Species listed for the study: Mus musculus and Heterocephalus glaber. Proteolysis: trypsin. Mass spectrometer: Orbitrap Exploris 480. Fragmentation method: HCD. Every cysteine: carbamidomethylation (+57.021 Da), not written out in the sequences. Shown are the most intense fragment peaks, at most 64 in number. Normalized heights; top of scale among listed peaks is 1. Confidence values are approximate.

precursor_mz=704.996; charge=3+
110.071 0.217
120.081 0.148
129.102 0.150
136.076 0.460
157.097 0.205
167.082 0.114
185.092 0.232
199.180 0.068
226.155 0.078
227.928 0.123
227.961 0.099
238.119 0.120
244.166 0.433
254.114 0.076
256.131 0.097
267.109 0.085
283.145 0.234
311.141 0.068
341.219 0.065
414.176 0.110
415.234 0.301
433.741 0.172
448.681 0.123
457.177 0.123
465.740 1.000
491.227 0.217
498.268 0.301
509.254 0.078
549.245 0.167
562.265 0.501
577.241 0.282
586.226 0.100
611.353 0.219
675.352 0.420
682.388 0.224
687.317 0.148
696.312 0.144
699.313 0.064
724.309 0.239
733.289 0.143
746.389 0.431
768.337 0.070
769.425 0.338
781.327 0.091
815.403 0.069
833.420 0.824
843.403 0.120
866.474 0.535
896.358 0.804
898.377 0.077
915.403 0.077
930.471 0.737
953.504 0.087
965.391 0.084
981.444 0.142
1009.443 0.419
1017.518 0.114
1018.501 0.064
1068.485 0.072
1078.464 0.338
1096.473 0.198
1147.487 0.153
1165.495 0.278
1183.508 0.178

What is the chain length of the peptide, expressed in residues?
A total of 19 residues.

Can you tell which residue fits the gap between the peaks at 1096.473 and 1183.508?
A gap of 87.035 fits serine (S), residue mass 87.032.

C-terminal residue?
Lysine, K.

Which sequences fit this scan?
1. YFEHFGDLSSPSAIM(+15.99)GNPK, probability 99%

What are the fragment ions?
* 110.071 = H immonium
* 120.081 = F immonium
* 129.102 = y1-H2O
* 136.076 = Y immonium
* 157.097 = internal-SP-CO
* 167.082 = internal-SP-H2O
* 185.092 = internal-SP
* 226.155 = y2-H2O
* 238.119 = internal-PSA-H2O
* 244.166 = y2
* 256.131 = internal-PSA
* 267.109 = internal-EH
* 283.145 = a2
* 311.141 = b2
* 414.176 = internal-FEH
* 415.234 = y4
* 433.741 = y9-CH4SO(2+)
* 448.681 = b7(2+)
* 465.740 = y9(2+)
* 498.268 = y5-CH4SO
* 509.254 = y10(2+)
* 549.245 = a4
* 562.265 = y5
* 577.241 = b4
* 611.353 = y6-CH4SO
* 675.352 = y6
* 682.388 = y7-CH4SO
* 696.312 = a5
* 699.313 = precursor-NH3(3+)
* 724.309 = b5
* 746.389 = y7
* 769.425 = y8-CH4SO
* 781.327 = b6
* 815.403 = y8-H2O
* 833.420 = y8
* 866.474 = y9-CH4SO
* 896.358 = b7
* 930.471 = y9
* 953.504 = y10-CH4SO
* 981.444 = a8
* 1009.443 = b8
* 1068.485 = a9
* 1078.464 = b9-H2O
* 1096.473 = b9
* 1165.495 = b10-H2O
* 1183.508 = b10

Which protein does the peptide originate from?
Hemoglobin subunit beta (GW7_14163, G5BYJ8, Heterocephalus glaber), residues 42 to 60.

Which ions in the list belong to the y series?
y2, y4, y5, y6, y7, y8, y9 and y10.